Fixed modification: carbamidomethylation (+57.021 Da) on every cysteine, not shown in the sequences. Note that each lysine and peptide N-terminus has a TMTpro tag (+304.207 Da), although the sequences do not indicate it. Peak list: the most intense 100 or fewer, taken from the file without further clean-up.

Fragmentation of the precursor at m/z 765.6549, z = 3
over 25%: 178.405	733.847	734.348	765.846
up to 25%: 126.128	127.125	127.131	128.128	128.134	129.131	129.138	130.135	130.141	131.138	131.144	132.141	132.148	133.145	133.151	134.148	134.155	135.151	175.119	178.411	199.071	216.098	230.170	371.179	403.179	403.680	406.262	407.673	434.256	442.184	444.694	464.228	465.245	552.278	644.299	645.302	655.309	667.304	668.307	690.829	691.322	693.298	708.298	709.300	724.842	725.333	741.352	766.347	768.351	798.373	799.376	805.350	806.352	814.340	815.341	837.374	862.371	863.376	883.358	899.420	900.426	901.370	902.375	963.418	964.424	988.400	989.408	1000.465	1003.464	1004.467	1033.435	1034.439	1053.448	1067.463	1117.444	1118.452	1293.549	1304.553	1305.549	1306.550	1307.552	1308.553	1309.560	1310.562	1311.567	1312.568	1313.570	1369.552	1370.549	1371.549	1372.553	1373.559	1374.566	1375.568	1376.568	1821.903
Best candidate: CSDM(ox)SSENTTGPPSSM(ox)DR
Conf.: almost certain
Chemical formula: C81[13C]7H144N24[15N]2O39S3 | Error: +0.3 ppm | Backbone bonds with an ion: 12 of 17 | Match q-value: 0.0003 | Protein's organism: Homo sapiens
Interpreted peaks:
reporter	126.128
reporter	127.125
reporter	127.131
reporter	128.128
reporter	128.134
reporter	129.131
reporter	129.138
reporter	130.135
reporter	130.141
reporter	131.138
reporter	131.144
reporter	132.141
reporter	132.148
reporter	133.145
reporter	133.151
reporter	134.148
reporter	134.155
reporter	135.151
y1	175.119
y7-CH4SO 2+	371.179
y7 2+	403.179
y7 2+ M+1	403.680
b1	465.245
b2	552.278
y6-CH4SO	644.299
y6-CH4SO M+1	645.302
b3	667.304
b3 M+1	668.307
y6	708.298
y6 M+1	709.300
y7-CH4SO	741.352
y8-CH4SO	798.373
y8-CH4SO M+1	799.376
y7	805.350
y7 M+1	806.352
b4	814.340
b4 M+1	815.341
b5-CH4SO	837.374
y8	862.371
y8 M+1	863.376
b5-H2O	883.358
y9-CH4SO	899.420
y9-CH4SO M+1	900.426
b5	901.370
b5 M+1	902.375
y9	963.418
b6	988.400
b6 M+1	989.408
y10-CH4SO	1000.465
b7-CH4SO	1053.448
b7	1117.444
b7 M+1	1118.452

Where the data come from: The origin of the sample is Homo sapiens. The peptides result from digestion with trypsin. Measured on Orbitrap Fusion Lumos (HCD).